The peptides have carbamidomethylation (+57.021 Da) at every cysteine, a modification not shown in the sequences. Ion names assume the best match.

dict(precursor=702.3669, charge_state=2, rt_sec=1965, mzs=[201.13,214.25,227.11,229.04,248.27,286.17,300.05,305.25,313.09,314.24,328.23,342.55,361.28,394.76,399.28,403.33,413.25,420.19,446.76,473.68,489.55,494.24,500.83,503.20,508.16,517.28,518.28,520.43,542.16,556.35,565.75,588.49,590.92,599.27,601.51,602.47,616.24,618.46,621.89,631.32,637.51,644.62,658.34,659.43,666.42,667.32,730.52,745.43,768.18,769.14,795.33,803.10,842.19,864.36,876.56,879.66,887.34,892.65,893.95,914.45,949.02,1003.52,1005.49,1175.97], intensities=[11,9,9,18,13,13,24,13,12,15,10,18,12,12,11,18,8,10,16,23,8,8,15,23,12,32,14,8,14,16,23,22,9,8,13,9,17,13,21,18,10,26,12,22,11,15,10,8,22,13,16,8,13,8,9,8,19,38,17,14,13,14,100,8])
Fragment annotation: 403.33 (y3+); 517.28 (y4+); 616.24 (y5+); 745.43 (y6+); 892.65 (y7+); 446.76 (y7++); 1005.49 (y8+); 503.20 (y8++); 588.49 (y10++); 229.04 (b2+); 300.05 (b3+); 399.28 (b4+); 659.43 (b6+); 887.34 (b8+); 599.27 (y5-NH3+); 494.24 (b5-H2O+); 201.13 (a2+); 518.28 (y4+ isotope)
Candidate sequences:
#1 VEAVIM(ox)EVNLDR (prob. 0.99)
Modified residues: oxidation on M6
Matched intensity: 40%
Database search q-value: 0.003
Residues the ladder does not order: V1-E2, L10-R12

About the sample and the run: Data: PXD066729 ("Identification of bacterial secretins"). Recorded for this sample: organism: Myxococcus xanthus; strain: DK1622; material: cell envelope. The peptides come from proteins digested with trypsin. Instrument used: LTQ Orbitrap Elite. Fragmentation used: CID. Expect fragment mass errors of up to 0.5 m/z.